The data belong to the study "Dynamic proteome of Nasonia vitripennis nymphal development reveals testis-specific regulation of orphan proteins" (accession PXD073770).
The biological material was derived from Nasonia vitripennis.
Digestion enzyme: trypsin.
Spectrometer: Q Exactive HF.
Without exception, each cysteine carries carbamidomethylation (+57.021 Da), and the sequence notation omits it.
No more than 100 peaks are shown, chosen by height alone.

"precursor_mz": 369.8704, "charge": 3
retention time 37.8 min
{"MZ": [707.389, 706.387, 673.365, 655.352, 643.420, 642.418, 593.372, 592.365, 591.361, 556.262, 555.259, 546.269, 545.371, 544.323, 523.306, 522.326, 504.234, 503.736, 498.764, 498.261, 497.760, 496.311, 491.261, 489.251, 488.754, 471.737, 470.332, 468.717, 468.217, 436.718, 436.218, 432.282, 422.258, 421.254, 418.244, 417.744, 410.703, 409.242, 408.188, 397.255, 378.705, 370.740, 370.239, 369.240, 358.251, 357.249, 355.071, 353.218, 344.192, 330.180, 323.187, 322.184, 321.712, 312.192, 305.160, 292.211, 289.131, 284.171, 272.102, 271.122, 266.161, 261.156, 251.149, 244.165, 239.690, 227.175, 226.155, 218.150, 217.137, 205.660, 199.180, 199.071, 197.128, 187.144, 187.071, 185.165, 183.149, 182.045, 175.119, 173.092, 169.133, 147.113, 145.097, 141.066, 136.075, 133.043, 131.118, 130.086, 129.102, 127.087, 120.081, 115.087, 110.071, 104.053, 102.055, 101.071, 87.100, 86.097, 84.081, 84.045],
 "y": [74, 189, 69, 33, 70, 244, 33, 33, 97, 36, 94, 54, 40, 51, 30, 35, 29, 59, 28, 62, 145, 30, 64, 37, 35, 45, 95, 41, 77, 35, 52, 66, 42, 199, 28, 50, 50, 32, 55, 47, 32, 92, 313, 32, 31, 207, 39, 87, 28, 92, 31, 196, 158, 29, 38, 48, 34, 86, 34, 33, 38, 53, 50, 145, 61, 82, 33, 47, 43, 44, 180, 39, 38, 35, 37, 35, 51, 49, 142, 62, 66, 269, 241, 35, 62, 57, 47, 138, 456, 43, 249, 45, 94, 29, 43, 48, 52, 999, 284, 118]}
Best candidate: LCKDGLVFR
Certainty: 99%
Monoisotopic mass: 1106.5907 Da | Share of listed intensity explained: 35% | Backbone bonds with an ion: 7 of 8 | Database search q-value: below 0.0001 | Organism: Nasonia vitripennis | Residues whose order the peaks leave open: G5-L6
Annotation:
y1	175.119
y2	322.184
y3	421.254
y5	591.361
y6	706.387
y7^2	417.744
y8^2	497.760
y2-NH3	305.160
y8-H2O^2	488.754
y8-NH3^2	489.251
K-NH3 immonium	84.081
L/I immonium	86.097
F immonium	120.081
C(cam) immonium	133.043
L/I immonium isotope	87.100
y2 isotope	323.187
y7^2 isotope	418.244
y3 isotope	422.258
y8^2 isotope	498.261
y8^2 2nd isotope	498.764
y5 isotope	592.365
y6 isotope	707.389